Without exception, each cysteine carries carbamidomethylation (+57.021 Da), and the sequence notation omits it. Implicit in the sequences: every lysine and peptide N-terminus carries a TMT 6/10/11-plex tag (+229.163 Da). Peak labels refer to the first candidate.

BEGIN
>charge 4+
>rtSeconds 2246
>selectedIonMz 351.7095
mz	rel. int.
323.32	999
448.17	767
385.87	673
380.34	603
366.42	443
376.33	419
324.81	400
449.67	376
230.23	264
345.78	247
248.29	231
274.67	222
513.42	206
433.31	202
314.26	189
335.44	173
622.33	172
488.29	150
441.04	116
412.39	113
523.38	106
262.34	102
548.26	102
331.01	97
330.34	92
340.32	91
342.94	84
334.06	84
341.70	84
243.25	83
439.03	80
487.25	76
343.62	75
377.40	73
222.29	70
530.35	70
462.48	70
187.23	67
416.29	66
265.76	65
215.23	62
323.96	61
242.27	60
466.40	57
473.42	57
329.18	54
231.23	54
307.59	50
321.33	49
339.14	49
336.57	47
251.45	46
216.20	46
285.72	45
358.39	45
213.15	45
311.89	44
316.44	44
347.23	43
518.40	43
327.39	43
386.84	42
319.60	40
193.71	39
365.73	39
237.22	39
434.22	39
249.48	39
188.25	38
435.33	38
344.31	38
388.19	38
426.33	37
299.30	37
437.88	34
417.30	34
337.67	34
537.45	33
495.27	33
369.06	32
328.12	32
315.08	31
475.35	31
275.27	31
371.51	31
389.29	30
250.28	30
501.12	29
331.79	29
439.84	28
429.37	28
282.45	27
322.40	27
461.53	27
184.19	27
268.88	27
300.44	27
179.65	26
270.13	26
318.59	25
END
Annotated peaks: y1 376.33, y2 433.31, y3 548.26, y3^2 274.67, y4^2 323.32, y7^3 340.32, b3 523.38, b3^2 262.34, b4 622.33, b5^2 380.34, b7^3 324.81, y1 13C 377.40, y2 13C 434.22
Candidate sequences:
1. GVHVHPDGK: probable, 95%
Calculated monoisotopic mass: 1402.8087 Da
Mass error: +0.2 ppm
Explained intensity: 32%
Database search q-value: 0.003
Source protein: Serine hydroxymethyltransferase (PAPYR_1430, M4QUY1)
Protein positions: 270-278
Precursor neutral mass: 1402.809 Da

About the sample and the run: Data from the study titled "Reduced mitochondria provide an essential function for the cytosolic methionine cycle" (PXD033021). The biological source of the sample is Paratrimastix pyriformis. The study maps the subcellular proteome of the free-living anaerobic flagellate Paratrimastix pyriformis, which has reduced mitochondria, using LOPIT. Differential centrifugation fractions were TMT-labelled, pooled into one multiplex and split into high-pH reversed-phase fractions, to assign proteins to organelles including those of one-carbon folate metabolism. Experimental condition: material: cells; tmt channels: differential centrifugation subcellular fractions (LOPIT). Protease used: trypsin. Which instrument and fragmentation? Orbitrap Fusion and CID. Expect fragment mass errors of up to 0.5 m/z.